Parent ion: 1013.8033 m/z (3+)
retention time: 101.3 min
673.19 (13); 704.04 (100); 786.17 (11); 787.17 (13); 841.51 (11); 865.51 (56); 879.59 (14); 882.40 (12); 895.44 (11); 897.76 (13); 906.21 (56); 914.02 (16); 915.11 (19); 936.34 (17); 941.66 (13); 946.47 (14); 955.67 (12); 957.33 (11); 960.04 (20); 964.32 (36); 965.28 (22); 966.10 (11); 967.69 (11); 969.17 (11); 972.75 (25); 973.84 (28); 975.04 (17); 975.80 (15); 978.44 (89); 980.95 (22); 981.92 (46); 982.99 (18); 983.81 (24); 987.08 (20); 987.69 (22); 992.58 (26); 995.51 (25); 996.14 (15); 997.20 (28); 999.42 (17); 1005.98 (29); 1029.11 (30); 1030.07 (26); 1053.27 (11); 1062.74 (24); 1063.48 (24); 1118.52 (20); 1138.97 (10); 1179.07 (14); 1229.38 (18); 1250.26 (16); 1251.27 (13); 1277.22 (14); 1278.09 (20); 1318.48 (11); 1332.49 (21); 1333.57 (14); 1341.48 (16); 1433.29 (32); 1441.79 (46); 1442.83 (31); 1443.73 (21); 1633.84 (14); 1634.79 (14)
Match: [+229.1629]-EQWIQDAEEC[+57.0215]DRAGSVATC[+57.0215]QAVMR, firm, 99%
Chemical formula: C121[13C]4H200N37[15N]O44S3; Theoretical neutral mass: 3038.3847 Da; Mass error: +1.1 ppm; Intensity explained: 29%; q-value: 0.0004; From protein: Pre-mRNA-processing factor 6 (PRPF6, O94906); Location: 504-527; Protein's organism: Homo sapiens; Measured neutral mass: 3038.388 Da
Labelled peaks:
673.19 (13) (b3); 704.04 (100) (y13 2+); 786.17 (11) (unassigned); 787.17 (13) (unassigned); 841.51 (11) (y15 2+); 865.51 (56) (y7); 879.59 (14) (unassigned); 882.40 (12) (unassigned); 895.44 (11) (b12 2+); 897.76 (13) (unassigned); 906.21 (56) (y16 2+); 914.02 (16) (unassigned); 915.11 (19) (unassigned); 936.34 (17) (y8); 941.66 (13) (unassigned); 946.47 (14) (unassigned); 955.67 (12) (unassigned); 957.33 (11) (unassigned); 960.04 (20) (unassigned); 964.32 (36) (unassigned); 965.28 (22) (unassigned); 966.10 (11) (unassigned); 967.69 (11) (unassigned); 969.17 (11) (unassigned); 972.75 (25) (unassigned); 973.84 (28) (unassigned); 975.04 (17) (unassigned); 975.80 (15) (unassigned); 978.44 (89) (unassigned); 980.95 (22) (unassigned); 981.92 (46) (unassigned); 982.99 (18) (unassigned); 983.81 (24) (unassigned); 987.08 (20) (unassigned); 987.69 (22) (unassigned); 992.58 (26) (unassigned); 995.51 (25) (unassigned); 996.14 (15) (unassigned); 997.20 (28) (unassigned); 999.42 (17) (unassigned); 1005.98 (29) (y18 2+); 1029.11 (30) (unassigned); 1030.07 (26) (unassigned); 1053.27 (11) (unassigned); 1062.74 (24) (unassigned); 1063.48 (24) (y19 2+); 1118.52 (20) (unassigned); 1138.97 (10) (unassigned); 1179.07 (14) (unassigned); 1229.38 (18) (unassigned); 1250.26 (16) (unassigned); 1251.27 (13) (unassigned); 1277.22 (14) (y22 2+); 1278.09 (20) (unassigned); 1318.48 (11) (b21 2+); 1332.49 (21) (unassigned); 1333.57 (14) (unassigned); 1341.48 (16) (y23 2+ or b9-NH3); 1433.29 (32) (b23 2+); 1441.79 (46) (unassigned); 1442.83 (31) (unassigned); 1443.73 (21) (unassigned); 1633.84 (14) (b11); 1634.79 (14) (b11 isotope)

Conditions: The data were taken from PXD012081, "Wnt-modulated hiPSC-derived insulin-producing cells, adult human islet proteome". Material from Homo sapiens was analysed. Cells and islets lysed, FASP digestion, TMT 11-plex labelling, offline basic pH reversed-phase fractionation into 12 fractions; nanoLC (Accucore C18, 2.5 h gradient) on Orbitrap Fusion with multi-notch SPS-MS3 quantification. Sample details: run type: fraction series; material: hiPSC-derived pancreatic endocrine cells and adult pancreatic islets (mixed in TMT pool); extract: basic pH reversed-phase peptide fraction. Cleavage enzyme: trypsin. These are CID spectra acquired on Orbitrap Fusion. MS2 resolution: low (0.5 m/z tolerance).